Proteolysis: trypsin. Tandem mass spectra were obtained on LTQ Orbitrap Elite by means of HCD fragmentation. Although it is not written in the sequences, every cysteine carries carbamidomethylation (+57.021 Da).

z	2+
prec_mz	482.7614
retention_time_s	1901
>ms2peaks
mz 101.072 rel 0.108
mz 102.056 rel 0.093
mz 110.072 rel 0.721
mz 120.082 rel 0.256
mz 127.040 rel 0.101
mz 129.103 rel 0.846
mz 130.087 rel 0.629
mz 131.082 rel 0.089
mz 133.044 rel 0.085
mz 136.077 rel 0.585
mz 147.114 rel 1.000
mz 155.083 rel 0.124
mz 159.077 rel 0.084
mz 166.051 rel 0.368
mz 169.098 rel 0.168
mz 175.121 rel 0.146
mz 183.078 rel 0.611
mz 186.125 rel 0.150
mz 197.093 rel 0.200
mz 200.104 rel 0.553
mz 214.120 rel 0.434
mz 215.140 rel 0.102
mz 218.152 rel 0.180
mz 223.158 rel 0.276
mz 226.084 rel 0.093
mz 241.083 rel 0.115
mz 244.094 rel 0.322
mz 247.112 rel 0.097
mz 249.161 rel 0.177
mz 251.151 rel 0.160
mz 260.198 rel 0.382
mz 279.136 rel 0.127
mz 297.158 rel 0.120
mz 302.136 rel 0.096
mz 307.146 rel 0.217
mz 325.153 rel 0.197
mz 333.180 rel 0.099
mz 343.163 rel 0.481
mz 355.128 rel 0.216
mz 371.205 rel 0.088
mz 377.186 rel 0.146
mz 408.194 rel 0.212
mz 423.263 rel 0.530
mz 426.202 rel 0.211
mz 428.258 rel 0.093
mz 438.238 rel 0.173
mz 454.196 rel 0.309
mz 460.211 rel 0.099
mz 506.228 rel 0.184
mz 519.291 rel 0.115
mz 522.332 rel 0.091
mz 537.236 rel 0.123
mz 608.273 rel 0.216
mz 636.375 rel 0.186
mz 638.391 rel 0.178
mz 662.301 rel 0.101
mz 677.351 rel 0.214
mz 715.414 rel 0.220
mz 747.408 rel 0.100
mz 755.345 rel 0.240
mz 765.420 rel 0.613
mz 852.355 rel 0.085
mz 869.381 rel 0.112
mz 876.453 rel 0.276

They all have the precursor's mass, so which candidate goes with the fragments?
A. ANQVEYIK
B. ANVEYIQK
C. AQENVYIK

C. The b and y ion matches total 3 for A, 1 for B and 7 for C.

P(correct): 99%
Interpreted peaks: y1 147.114, y2 260.198, y3 423.263, y4 522.332, y5 636.375, y6 765.420, b2 200.104, y1-18 129.103, y1-17 130.087, y6-18 747.408, y7-17 876.453, y7-18(2+) 438.238, b2-17 183.078, int. ENV-18 325.153, int. ENV 343.163, int. NVY 377.186, int. ENVY 506.228, Imm-Q 101.072, Imm-E 102.056, Imm-Y 136.077